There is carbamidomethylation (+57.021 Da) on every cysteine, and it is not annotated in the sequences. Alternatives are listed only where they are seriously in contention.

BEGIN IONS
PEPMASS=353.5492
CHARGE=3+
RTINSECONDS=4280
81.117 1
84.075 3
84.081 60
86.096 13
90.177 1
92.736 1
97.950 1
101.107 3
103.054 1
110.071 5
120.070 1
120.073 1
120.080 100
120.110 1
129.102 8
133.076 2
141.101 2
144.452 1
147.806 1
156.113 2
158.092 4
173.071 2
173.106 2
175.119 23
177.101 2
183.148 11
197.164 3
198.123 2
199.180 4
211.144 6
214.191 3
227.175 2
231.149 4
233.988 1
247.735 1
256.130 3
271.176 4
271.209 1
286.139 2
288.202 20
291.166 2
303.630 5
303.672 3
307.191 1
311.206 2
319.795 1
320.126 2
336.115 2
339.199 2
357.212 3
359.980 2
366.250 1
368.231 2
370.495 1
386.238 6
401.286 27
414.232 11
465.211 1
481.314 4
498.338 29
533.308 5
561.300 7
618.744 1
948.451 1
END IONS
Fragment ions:
imm. K-NH3 84.081
imm. L/I 86.096
a1 101.107
imm. F 120.080
y1-NH3 158.092
y1 175.119
int PL-CO 183.148
int LL-CO 199.180
int PL 211.144
a2 214.191
int LL 227.175
y2-NH3 271.176
int LDG 286.139
y2 288.202
b3-H2O 339.199
b3 357.212
a4 386.238
y3 401.286
b4 414.232
y4-NH3 481.314
y4 498.338
a5 533.308
b5 561.300
Peptide: KLDGFPLLR (0.99)
PTMs: none | Precursor error: -2.5 ppm | Bonds covered: 6 of 8 | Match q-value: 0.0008 | Species: Homo sapiens | Measured neutral mass: 1057.626 Da

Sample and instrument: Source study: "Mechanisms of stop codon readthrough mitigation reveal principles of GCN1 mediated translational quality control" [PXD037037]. Organisms in this study: Caenorhabditis elegans and Homo sapiens. Proteolytic enzyme: trypsin. How were the spectra acquired? On Q Exactive HF, using HCD.